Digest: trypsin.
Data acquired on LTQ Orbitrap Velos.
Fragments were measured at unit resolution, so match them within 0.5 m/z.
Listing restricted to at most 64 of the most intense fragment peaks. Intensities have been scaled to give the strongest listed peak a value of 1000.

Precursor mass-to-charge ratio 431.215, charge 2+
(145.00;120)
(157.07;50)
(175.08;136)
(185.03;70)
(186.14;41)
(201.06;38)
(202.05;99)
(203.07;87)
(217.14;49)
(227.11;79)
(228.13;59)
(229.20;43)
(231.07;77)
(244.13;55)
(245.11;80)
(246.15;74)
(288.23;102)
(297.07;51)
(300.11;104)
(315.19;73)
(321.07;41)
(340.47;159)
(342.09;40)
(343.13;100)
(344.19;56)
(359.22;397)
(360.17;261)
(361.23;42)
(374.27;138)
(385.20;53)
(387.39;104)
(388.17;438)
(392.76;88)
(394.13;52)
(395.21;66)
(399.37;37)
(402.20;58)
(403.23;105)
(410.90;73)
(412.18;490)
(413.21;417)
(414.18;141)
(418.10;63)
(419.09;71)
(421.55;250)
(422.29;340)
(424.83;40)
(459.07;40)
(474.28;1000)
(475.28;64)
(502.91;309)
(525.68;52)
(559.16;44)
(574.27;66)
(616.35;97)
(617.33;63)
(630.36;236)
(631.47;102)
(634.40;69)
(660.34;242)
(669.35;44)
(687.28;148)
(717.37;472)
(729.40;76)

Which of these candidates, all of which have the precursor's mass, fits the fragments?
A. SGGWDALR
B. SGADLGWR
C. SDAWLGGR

The answer is A, SGGWDALR.

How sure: 0.99
Interpreted peaks: {"474.28": "y4", "717.37": "y6", "388.17": "b4", "359.22": "y3", "422.29": "precursor-H2O 2+", "660.34": "y5", "687.28": "b7", "175.08": "y1", "145.00": "b2", "288.23": "y2", "202.05": "b3", "574.27": "b6", "475.28": "y4 13C", "157.07": "y1-H2O", "669.35": "b7-H2O"}